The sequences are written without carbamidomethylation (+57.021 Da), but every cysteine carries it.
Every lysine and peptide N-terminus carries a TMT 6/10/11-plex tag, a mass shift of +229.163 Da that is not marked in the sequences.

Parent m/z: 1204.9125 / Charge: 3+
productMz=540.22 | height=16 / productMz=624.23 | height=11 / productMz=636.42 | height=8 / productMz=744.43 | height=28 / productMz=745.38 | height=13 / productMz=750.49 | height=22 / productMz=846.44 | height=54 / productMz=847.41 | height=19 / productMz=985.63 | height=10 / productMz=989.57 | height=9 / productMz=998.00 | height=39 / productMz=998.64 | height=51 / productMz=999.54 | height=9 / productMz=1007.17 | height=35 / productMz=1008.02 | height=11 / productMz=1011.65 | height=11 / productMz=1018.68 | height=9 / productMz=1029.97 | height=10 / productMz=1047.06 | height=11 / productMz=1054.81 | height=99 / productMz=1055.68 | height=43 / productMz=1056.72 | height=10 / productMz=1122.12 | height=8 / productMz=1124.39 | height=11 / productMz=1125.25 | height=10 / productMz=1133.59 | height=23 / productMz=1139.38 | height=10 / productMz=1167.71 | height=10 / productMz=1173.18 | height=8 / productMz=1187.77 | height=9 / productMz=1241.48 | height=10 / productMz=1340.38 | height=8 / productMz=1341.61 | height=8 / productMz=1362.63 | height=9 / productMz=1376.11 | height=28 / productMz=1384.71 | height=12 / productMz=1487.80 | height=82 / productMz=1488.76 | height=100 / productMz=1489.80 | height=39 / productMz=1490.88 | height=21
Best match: YFPIMEGVCNDIDQTIPAWDTAPLCLGMR 90%
Precursor error: +0.9 ppm
Backbone bonds with an ion: 10 of 28
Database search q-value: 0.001
Protein match: 3-beta hydroxysteroid dehydrogenase (PAPYR_2135, A0ABQ8UQW1)
Residues: 266-294
Organism: Paratrimastix pyriformis
Neutral mass: 3611.716 Da
Peak assignments: y5 at 636.42 | y7 at 846.44 | y9 at 1018.68 | y10 at 1133.59 | y13 at 1487.80 | y13²⁺ at 744.43 | y18²⁺ at 1029.97 | y26²⁺ at 1488.76 | b2 at 540.22 | b4 at 750.49 | b15²⁺ at 1007.17 | b15-H2O²⁺ at 998.00 | b16-H2O²⁺ at 1054.81 | y7 M+1 at 847.41

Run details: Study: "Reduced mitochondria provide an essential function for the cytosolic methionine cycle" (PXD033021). Species sampled: Paratrimastix pyriformis. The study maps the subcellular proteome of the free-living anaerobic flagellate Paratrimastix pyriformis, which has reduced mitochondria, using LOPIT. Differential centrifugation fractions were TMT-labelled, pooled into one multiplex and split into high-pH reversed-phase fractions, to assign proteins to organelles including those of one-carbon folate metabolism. Conditions of this sample: material: cells; tmt channels: differential centrifugation subcellular fractions (LOPIT). The protease used was trypsin. Fragment spectra were generated by CID and measured on Orbitrap Fusion. MS2 resolution: low (0.5 m/z tolerance).